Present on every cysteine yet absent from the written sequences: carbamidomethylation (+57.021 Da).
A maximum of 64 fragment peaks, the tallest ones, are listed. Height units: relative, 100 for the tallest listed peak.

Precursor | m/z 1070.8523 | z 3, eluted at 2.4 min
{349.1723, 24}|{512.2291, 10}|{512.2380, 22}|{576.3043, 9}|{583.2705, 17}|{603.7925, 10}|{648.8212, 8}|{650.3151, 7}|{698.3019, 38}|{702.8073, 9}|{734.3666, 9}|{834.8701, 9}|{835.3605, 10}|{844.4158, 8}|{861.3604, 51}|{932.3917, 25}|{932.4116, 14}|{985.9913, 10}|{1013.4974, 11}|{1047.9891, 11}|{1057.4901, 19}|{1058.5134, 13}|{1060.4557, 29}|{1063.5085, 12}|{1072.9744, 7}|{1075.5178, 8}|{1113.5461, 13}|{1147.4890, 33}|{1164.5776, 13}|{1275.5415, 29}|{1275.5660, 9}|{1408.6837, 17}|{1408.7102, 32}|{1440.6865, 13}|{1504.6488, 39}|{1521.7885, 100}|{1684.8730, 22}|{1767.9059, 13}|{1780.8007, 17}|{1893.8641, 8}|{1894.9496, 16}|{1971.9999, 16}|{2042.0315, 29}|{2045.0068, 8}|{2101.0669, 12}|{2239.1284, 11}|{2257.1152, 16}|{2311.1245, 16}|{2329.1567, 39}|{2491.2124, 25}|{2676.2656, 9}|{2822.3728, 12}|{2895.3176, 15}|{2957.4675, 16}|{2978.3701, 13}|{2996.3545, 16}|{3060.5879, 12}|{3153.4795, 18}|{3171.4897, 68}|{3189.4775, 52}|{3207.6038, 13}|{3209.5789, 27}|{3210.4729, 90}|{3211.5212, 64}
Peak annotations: 349.1723 = y3 | 512.2380 = y4 | 583.2705 = y5 | 698.3019 = y6 | 861.3604 = y7 | 932.3917 = y8 | 1060.4557 = y9 | 1147.4890 = y10 | 1275.5415 = y12 | 1504.6488 = y14 | 1780.8007 = y16 | 1893.8641 = y17 | 2978.3701 = y27-18
Ranked matches:
#1 LTTPNKTFNTQAIIYTQGASQAYDAYDSK | very likely
Chemical formula: C142H216N36O49; Precursor error: -5.2 ppm; Bond coverage: 12 of 28; Protein: T9SS C-terminal target domain-containing protein (D1631_04930, A0A3M7TCW8); Protein's organism: Chryseobacterium nematophagum; Order not shown by the fragments: L1-A12, I14-Y15, T16-Q17, G18-A19, D27-K29

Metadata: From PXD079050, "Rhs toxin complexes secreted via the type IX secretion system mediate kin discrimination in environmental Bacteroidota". This one is from Chryseobacterium nematophagum. Conditions of this sample: material: culture supernatant (secreted proteins); genotype: wild type; time: overnight culture; extract: TCA precipitation. Digest: trypsin. Instrument | timsTOF HT.